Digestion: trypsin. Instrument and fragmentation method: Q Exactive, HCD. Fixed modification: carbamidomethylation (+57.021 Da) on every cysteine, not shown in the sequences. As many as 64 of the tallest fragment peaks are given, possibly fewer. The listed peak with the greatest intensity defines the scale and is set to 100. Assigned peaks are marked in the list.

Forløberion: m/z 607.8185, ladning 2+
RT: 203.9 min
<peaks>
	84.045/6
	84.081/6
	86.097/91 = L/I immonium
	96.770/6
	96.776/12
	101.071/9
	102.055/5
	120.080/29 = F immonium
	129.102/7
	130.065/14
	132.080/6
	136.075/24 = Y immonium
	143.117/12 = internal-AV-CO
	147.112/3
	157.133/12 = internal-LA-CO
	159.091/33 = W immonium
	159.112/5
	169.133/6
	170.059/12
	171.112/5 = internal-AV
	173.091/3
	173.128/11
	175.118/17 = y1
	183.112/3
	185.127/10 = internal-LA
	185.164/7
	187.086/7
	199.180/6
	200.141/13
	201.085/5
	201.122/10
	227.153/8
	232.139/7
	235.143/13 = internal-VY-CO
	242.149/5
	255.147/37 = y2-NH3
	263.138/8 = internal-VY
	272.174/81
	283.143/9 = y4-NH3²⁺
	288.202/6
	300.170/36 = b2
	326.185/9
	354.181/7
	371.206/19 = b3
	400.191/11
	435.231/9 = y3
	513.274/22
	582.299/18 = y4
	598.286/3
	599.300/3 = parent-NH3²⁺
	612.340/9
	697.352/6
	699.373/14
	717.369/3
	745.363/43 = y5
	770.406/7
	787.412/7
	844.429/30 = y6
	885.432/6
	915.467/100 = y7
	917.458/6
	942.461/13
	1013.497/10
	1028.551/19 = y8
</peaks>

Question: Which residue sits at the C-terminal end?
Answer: Residue: arginine (R).

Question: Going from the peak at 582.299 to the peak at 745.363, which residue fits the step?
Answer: Measured gap 163.064 versus residue mass 163.063: a match to tyrosine (Y).

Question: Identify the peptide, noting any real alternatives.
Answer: WLAVYFYPR
Reliability: near certain

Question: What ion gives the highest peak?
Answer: m/z 915.467 is identified as y7, representing the last 7 residues (AVYFYPR), charge 1+.